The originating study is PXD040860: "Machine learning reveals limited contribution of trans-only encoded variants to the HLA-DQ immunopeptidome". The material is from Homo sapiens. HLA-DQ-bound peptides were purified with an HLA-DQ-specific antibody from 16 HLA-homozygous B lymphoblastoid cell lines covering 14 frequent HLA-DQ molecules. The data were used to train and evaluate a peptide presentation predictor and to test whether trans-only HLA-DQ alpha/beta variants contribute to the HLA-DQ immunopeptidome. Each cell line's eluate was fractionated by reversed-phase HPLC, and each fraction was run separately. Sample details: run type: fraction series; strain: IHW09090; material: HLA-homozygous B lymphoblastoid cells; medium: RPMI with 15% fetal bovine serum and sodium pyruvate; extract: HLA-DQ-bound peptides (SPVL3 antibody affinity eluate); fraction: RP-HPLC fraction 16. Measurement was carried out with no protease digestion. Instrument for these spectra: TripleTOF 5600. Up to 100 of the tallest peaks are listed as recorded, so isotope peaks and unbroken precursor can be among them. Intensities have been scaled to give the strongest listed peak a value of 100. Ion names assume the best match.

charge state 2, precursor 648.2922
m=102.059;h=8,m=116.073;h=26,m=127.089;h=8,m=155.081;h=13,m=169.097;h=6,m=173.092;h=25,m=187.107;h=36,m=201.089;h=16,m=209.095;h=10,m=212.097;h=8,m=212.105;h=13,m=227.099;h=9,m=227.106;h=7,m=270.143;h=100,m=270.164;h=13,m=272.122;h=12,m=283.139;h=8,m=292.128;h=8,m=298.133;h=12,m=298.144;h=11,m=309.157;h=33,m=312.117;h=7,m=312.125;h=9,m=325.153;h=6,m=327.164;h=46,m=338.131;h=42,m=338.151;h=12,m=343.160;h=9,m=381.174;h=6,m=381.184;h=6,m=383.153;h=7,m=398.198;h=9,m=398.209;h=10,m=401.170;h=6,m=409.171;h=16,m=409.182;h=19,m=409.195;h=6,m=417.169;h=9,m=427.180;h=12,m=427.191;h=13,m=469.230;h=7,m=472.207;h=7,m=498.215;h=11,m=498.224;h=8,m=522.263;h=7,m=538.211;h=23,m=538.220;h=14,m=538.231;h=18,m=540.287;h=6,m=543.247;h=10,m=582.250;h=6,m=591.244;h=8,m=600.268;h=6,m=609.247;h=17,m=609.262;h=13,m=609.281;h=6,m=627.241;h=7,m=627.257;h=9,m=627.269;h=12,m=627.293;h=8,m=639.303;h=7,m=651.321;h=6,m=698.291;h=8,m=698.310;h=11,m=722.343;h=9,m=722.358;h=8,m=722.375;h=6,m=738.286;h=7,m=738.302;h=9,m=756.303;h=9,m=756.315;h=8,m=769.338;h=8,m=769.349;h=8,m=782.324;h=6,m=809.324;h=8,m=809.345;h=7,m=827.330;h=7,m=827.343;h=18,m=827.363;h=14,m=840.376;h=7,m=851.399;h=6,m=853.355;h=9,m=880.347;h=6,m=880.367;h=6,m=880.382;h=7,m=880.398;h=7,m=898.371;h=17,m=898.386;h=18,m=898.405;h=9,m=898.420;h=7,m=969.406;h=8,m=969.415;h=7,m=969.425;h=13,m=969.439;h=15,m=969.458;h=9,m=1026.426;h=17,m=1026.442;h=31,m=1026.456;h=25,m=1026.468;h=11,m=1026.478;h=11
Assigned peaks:
ion	m/z
y2 +GP	173.092
y3 +P	270.143
y4 +G	327.164
y5 +A	398.198
y7 +AA	540.287
b2 +EP	227.106
b4 +EA	427.180
b6 +EA	627.257
b7 +E	756.303
b8 +A	827.343
b9 +A	898.386
b10 +A	969.415
b11 +G	1026.442
y2-H2O	155.081
y4-H2O	309.157
y8-H2O	651.321
y9-H2O	722.343
y10-H2O	851.399
b2-H2O	209.095
b3-H2O	338.131
b4-H2O	409.171
b5-H2O	538.211
b6-H2O	609.247
b7-H2O	738.302
b8-H2O	809.324
b9-H2O	880.367
internal GPG	212.105
internal AEA	272.122
internal AGPG	283.139
internal AEAA	343.160
internal PEAEA	498.215
Best match: EPEAEAEAAAGPGP (confidence 99%)
Mods: none | Elemental formula: C54H82N14O23 | Mass error: +1.6 ppm | Matched intensity: 44% | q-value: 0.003 | Organism: Homo sapiens | Observed mass: 1294.570 Da | Residues whose order the peaks leave open: E1-P2, E3-A4, E5-A6, G13-P14